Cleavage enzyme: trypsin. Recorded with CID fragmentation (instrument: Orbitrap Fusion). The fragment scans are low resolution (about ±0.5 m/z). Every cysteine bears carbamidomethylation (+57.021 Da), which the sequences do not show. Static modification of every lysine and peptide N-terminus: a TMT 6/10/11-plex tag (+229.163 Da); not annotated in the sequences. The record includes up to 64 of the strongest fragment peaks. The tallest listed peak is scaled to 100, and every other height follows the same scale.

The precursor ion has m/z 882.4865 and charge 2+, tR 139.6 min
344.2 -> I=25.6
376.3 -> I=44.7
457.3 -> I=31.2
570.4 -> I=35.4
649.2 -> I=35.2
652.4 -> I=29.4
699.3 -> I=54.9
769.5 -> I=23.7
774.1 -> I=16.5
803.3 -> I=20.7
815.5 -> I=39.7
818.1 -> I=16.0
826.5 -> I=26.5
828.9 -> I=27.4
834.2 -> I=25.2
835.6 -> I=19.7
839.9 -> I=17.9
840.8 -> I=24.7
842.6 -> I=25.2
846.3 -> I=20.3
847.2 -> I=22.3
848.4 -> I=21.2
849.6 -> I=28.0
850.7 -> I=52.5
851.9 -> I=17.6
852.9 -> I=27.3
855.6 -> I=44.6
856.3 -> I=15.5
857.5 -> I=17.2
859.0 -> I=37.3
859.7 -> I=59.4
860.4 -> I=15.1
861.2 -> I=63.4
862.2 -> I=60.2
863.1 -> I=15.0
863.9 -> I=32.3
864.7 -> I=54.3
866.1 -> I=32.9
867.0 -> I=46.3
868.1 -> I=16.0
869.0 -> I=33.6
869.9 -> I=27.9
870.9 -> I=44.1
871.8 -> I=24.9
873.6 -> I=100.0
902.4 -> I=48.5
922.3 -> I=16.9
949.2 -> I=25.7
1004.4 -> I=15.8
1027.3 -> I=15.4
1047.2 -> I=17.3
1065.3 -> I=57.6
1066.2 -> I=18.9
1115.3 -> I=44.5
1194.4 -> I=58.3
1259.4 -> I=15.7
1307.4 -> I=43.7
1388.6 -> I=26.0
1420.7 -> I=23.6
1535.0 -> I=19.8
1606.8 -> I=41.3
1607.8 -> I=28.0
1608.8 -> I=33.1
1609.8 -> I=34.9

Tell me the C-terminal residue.
Lysine, written K.

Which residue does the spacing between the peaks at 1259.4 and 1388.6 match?
Delta = 129.2; match: glutamate (E) (residue mass 129.0).

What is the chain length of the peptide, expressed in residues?
10 residues long.

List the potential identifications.
NLLEYSYFEK, 0.99

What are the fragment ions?
344.2 is b1, 376.3 is y1, 457.3 is b2, 570.4 is b3, 652.4 is y3, 699.3 is b4, 815.5 is y4, 873.6 is p-H2O 2+, 902.4 is y5, 949.2 is b6, 1065.3 is y6, 1066.2 is y6 13C, 1194.4 is y7, 1259.4 is b8, 1307.4 is y8, 1388.6 is b9, 1420.7 is y9

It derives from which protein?
Zinc finger protein 738 (ZNF738, Q8NE65), residues 23 to 32.